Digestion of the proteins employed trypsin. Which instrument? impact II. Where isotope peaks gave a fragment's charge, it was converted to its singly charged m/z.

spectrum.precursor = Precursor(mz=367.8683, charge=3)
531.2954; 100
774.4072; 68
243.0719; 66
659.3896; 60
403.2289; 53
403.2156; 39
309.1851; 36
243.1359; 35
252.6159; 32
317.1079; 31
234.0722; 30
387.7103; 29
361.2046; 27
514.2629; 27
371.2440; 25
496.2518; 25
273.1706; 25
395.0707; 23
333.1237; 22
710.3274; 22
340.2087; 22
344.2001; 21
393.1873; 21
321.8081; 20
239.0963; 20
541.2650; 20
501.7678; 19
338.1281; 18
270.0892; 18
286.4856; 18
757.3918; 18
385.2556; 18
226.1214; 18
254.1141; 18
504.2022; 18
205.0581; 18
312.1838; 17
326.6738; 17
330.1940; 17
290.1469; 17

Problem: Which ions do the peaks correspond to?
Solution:
m/z 290.15: y2
m/z 403.23: y3
m/z 531.30: y4
m/z 659.39: y5
m/z 330.19: y5^2+
m/z 774.41: y6
m/z 387.71: y6^2+
m/z 501.77: y8^2+
m/z 514.26: y4-17
m/z 757.39: y6-17

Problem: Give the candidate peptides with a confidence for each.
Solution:
- VDLDKQLDR: 99%

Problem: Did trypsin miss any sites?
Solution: n = 1; after K5.